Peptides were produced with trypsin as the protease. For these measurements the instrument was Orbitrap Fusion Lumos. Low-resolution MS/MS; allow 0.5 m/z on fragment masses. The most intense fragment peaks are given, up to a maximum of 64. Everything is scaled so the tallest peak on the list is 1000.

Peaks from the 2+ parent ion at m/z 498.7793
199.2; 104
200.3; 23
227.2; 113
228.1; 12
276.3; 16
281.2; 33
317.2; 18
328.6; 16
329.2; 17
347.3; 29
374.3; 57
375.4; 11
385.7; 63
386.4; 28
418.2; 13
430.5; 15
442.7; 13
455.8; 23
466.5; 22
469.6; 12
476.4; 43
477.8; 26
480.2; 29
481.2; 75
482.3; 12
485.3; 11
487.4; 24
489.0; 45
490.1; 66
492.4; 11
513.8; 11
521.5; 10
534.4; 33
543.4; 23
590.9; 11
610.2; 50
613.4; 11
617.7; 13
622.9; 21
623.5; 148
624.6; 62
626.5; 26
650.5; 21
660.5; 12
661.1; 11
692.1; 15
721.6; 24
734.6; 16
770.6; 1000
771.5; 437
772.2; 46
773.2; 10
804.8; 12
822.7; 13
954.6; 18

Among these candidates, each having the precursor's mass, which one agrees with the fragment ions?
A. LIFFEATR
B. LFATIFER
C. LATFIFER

Option A. Looking at matched b and y ions, we get 13 for A, 2 for B and 2 for C.

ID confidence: 0.99
Peak annotations: 770.6 y6; 771.5 y6 isotope; 623.5 y5; 227.2 b2; 199.2 a2; 490.1 precursor-H2O++; 624.6 y5 isotope; 374.3 b3; 476.4 y4; 347.3 y3; 721.6 b6; 650.5 b5; 375.4 b3 isotope